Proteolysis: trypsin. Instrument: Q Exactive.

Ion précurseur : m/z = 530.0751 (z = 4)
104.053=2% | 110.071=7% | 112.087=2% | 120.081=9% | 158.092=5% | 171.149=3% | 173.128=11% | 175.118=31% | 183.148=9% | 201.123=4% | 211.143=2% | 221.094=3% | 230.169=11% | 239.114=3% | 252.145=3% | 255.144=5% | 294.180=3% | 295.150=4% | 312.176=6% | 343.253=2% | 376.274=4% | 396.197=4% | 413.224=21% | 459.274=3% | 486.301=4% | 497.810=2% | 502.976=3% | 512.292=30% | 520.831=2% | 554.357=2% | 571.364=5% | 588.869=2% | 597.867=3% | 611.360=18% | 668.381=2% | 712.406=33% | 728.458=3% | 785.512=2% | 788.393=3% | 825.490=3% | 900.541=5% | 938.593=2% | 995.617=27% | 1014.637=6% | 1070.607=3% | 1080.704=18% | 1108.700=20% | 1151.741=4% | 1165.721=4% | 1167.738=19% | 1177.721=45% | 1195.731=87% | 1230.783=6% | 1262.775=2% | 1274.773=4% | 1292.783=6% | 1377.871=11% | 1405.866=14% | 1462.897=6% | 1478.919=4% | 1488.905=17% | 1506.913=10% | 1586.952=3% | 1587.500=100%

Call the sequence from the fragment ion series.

Precursor neutral mass is 2116.271 Da (m/z 530.0751, charge state 4+).

y series, read from the C-terminus, beginning at water plus a proton (19.018):
y1 175.118: +156.100 = R
y2 312.176: +137.058 = H
y3 413.224: +101.048 = T
y4 512.292: +99.068 = V
y5 611.360: +99.068 = V
y6 712.406: +101.046 = T
y7 825.490: +113.084 = L/I
MH+ exceeds the last y ion by 1291.79, corresponding to residues left unassigned

Reading from the N-terminal end, the b series starts at a proton (1.007):
b2 459.274: +458.267 = possibly Q + T, after taking off the terminal +229.16 (order not shown)
b4 728.458: +269.184 = possibly L/I + R (order not shown)
b6 938.593: +210.135 = possibly L/I + P (order not shown)
b7 995.617: +57.024 = G
b8 1108.700: +113.083 = L/I
b9 1195.731: +87.031 = S
b10 1292.783: +97.052 = P
b11 1405.866: +113.083 = L/I
b12 1506.913: +101.047 = T

From these steps alone: (458.267 Da)(269.184 Da)(210.135 Da)GLSPLTVVTHR. L stands for leucine or isoleucine, which have the same mass.

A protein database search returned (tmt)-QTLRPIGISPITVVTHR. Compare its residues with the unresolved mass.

458.267 = (tmt)-QT (calculated 458.269)
269.184 = LR (calculated 269.185)
210.135 = PI (calculated 210.137)
The peptide's calculated mass is 2116.268 Da.

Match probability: 0.99
Fragment matches: 175.118 -> y1, 312.176 -> y2, 413.224 -> y3, 512.292 -> y4, 611.360 -> y5, 712.406 -> y6, 825.490 -> y7, 459.274 -> b2, 728.458 -> b4, 938.593 -> b6, 995.617 -> b7, 1108.700 -> b8, 1195.731 -> b9, 1292.783 -> b10, 1405.866 -> b11, 1506.913 -> b12, 158.092 -> y1-NH3, 295.150 -> y2-NH3, 396.197 -> y3-NH3, 1177.721 -> b9-H2O, 1274.773 -> b10-H2O, 1488.905 -> b12-H2O, 1080.704 -> a8, 1167.738 -> a9, 1377.871 -> a11, 1478.919 -> a12, 173.128 -> internal-IS-CO, 183.148 -> internal-PI-CO, 201.123 -> internal-IS, 211.143 -> internal-PI, 239.114 -> internal-TH, 110.071 -> imm(H), 112.087 -> imm(R-NH3), 230.169 -> intact tag